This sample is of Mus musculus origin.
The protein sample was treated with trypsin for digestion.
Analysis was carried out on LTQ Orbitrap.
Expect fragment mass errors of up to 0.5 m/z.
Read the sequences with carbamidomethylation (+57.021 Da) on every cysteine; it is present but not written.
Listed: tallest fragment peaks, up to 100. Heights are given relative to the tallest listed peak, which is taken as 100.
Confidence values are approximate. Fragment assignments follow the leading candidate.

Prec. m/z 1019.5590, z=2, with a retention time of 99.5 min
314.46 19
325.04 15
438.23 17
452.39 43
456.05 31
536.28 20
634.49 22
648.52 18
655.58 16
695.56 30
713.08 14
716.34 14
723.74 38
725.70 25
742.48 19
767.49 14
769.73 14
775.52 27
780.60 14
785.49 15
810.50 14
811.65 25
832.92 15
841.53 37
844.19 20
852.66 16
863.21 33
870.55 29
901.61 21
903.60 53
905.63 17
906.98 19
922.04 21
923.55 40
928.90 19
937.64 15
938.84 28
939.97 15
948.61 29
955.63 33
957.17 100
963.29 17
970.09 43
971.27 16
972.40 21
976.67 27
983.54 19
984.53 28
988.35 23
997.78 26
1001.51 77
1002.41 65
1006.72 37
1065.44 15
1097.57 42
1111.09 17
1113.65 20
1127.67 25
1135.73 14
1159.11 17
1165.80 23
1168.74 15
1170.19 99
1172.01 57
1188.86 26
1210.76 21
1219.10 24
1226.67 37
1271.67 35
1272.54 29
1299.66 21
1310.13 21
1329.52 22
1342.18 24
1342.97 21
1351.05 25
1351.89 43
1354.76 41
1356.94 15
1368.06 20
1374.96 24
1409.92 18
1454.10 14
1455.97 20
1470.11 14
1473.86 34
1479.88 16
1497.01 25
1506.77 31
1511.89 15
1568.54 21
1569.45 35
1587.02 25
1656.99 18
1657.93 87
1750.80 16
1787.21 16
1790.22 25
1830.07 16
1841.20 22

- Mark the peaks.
  452.39 is y4 | 870.55 is y8 | 983.54 is y9 | 1097.57 is y10 | 1226.67 is y11 | 1354.76 is y12 | 863.21 is y16^2+ | 970.09 is y18^2+ | 1168.74 is b11 | 1473.86 is b14 | 1587.02 is b15 | 1657.93 is b16 | 923.55 is b9-H2O | 1830.07 is a18

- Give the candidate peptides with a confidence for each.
  VLTVTAVQENLM(ox)SALAEAR(+6)
Conf.: 90%

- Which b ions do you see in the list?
  b11, b14, b15 and b16.

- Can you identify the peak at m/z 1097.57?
  The peak at m/z 1097.57 belongs to y10, i.e. the last 10 residues (NLMSALAEAR), charge 1+.